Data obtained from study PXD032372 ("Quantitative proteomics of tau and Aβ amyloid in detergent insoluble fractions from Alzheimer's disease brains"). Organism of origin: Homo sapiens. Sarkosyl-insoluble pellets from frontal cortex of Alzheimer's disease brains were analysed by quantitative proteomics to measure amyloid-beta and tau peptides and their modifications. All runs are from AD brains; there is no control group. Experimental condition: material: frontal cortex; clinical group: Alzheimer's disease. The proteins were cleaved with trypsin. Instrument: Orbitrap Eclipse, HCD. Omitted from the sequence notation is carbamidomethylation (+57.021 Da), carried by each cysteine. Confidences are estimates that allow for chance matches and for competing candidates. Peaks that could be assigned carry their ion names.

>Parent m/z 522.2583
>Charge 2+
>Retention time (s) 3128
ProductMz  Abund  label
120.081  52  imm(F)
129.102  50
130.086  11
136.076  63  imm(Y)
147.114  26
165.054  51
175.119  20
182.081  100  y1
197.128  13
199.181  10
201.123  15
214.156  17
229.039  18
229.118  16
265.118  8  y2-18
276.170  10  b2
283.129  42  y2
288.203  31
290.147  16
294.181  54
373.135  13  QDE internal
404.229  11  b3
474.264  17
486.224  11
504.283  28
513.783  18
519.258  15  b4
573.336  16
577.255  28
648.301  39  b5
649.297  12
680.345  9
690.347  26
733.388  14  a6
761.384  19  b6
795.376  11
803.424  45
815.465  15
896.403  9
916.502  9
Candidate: KFQDEITY
Certainty: confident
PTMs: none
Molecular formula: C48H70N10O16
Calculated mass: 1042.4971 Da
Mass error: +4.7 ppm
Matched intensity: 39%
Taxon: Homo sapiens
Specificity: one end was not made by the enzyme
Order not shown by the fragments: K1-F2